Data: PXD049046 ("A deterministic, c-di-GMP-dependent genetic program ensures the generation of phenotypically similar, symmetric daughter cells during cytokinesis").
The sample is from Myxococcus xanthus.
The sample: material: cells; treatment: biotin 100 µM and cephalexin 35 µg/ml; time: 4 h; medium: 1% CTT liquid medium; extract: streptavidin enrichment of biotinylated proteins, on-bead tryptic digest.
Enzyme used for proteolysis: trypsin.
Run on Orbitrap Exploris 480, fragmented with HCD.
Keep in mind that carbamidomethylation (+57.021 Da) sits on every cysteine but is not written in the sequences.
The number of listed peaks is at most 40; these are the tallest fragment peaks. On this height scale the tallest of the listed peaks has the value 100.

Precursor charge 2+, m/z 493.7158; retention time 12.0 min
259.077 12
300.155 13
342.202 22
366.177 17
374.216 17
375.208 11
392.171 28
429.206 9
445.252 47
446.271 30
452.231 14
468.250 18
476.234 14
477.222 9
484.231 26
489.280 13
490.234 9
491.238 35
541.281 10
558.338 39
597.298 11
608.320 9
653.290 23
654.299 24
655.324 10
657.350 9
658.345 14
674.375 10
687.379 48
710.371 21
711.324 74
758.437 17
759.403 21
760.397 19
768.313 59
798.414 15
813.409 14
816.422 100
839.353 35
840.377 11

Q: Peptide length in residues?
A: A total of 9 residues.

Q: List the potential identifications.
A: SGMGYVGCR (strong, 90%)

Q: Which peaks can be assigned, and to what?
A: 392.17: y3; 491.24: y4; 654.30: y5; 711.32: y6
Probable second peptide in the scan: IEGELGAAAR, 2+, precursor 493.77. Ions: 300.16: b3; 445.25: y5; 558.34: y6; 687.38: y7